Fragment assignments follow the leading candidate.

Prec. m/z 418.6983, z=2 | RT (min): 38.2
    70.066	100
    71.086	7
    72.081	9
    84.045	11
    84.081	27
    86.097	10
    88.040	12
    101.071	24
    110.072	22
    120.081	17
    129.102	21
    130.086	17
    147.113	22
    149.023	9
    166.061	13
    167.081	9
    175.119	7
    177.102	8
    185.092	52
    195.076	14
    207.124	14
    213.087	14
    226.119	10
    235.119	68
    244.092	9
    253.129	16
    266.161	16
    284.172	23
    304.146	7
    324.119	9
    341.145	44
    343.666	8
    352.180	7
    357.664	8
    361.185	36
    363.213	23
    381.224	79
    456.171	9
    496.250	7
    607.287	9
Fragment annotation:
70.066 immonium P
381.224 y3
235.119 PH internal
185.092 a2
341.145 b3
361.185 y6++
84.081 immonium K-NH3
101.071 immonium Q
284.172 y2
363.213 y3-H2O
147.113 y1
110.072 immonium H
129.102 y1-H2O
130.086 y1-NH3
266.161 y2-H2O
213.087 b2
207.124 PH-CO internal
195.076 b2-H2O
88.040 a1
84.045 immonium Q-NH3
226.119 PQ internal
456.171 b4
607.287 y5-NH3
244.092 QD internal
324.119 b3-NH3
496.250 y4
352.180 y6-H2O++
304.146 y5-NH3++
ID: DPQDPHK (0.99)
Modifications: none
Matched intensity: 85%
Backbone bonds with an ion: 6 of 6
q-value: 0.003
Peptide ends: one end was not made by the enzyme
Order not fixed by the main ion series: none

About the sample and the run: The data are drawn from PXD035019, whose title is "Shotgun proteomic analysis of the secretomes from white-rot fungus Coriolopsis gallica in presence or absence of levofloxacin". Sample source (organism): Coriolopsis gallica. The study tests whether the white-rot fungus Coriolopsis gallica degrades the fluoroquinolone antibiotic levofloxacin and which secreted enzymes may be involved. Secretomes of liquid cultures grown with or without levofloxacin (biological triplicates) were compared by shotgun proteomics. Recorded for this sample: strain: CLBE55 (BRFM 3473); material: culture supernatant (secretome); medium: M7 medium with 300 µM CuSO4. Protease: trypsin. Instrument of acquisition: Q Exactive HF.